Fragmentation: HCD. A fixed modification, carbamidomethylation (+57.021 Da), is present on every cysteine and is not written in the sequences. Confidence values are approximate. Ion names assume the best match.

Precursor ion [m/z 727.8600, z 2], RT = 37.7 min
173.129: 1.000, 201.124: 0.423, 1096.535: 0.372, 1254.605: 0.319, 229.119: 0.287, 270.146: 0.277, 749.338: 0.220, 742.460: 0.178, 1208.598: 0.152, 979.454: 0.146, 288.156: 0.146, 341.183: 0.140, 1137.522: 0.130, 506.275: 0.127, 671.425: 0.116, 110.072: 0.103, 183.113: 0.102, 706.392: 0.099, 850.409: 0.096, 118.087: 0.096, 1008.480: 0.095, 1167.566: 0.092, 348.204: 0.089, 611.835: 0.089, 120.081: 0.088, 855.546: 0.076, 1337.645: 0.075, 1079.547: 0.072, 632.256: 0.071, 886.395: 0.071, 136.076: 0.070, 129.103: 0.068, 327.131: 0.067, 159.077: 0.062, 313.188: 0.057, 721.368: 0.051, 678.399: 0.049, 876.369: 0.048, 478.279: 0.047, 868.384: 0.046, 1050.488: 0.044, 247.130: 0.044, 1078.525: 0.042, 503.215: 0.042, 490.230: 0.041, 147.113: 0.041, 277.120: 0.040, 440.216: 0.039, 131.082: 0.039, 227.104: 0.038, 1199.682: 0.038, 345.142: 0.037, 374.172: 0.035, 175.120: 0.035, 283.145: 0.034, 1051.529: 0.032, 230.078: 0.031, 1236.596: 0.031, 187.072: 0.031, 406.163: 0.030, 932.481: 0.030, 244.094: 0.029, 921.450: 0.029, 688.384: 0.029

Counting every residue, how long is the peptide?
The peptide is 13 residues long.

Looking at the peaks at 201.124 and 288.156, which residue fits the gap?
The difference is 87.032, which corresponds to serine (S), residue mass 87.032.

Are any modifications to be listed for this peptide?
No, none.

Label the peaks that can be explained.
118.087 y1, 247.130 y2, 749.338 y6, 886.395 y7, 1096.535 y9, 1167.566 y10, 1254.605 y11, 201.124 b2, 288.156 b3, 706.392 b7, 932.481 b9, 1079.547 b10, 1208.598 b11, 1337.645 b12, 229.119 y2-H2O, 868.384 y7-H2O, 1078.525 y9-H2O, 1236.596 y11-H2O, 183.113 b2-H2O, 270.146 b3-H2O, 341.183 b4-H2O, 688.384 b7-H2O, 173.129 a2, 678.399 a7, 131.082 int. SA-CO, 159.077 int. SA, 227.104 int. PE, 277.120 int. EF, 348.204 int. PLH, 374.172 int. PEF, 406.163 int. EFE, 503.215 int. PEFE, 632.256 int. PEFEE, 721.368 int. PLHPEF, 110.072 imm H, 120.081 imm F

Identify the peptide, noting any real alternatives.
SLSAPLHPEFEEV - 99%

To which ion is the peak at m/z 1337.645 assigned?
The ion observed at m/z 1337.645 is b12. It represents the first 12 residues (SLSAPLHPEFEE), charge 1+.